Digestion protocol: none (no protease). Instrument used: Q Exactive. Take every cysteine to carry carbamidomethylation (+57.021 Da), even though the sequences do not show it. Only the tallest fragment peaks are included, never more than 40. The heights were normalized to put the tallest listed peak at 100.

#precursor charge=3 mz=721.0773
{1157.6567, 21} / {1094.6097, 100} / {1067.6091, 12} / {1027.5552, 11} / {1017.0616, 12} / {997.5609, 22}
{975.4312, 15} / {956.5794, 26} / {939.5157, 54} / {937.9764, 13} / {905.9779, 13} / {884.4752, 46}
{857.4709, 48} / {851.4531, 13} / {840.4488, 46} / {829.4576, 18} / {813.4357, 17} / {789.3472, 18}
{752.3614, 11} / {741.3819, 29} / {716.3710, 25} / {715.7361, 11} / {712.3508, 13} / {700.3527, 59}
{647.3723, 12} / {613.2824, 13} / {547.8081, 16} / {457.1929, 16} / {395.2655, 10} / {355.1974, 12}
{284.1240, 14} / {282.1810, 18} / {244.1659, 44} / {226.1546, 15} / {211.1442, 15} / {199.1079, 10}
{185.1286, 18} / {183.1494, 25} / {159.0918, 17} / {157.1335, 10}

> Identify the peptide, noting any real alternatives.
KPADITDVVKPIALPTEEPK - 0.99

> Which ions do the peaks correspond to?
157.1335 (internal IA-CO), 183.1494 (internal PI-CO), 185.1286 (internal IA), 199.1079 (internal PT), 211.1442 (internal PI), 226.1546 (b2), 244.1659 (y2), 282.1810 (internal PIA), 284.1240 (internal PAD), 355.1974 (y3-H2O), 395.2655 (internal PIAL), 457.1929 (internal PTEE), 547.8081 (y10²⁺), 613.2824 (internal PADITD), 700.3527 (y6), 741.3819 (b7), 813.4357 (y7), 840.4488 (b8), 884.4752 (y8), 939.5157 (b9), 997.5609 (y9), 1017.0616 (y19²⁺), 1067.6091 (b10), 1094.6097 (y10)

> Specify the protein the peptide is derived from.
Kallikrein 1-related peptidase b1 (Klk1b1, P00755, Mus musculus), residues 128 to 147 (shared; other genes: 2).

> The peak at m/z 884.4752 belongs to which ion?
m/z 884.4752 represents y8, namely the last 8 residues (ALPTEEPK), charge 1+.

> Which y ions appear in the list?
y2, y6, y7, y8, y9, y10 and y19.

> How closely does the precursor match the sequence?
+2.7 ppm, based on a calculated m/z of 721.0753.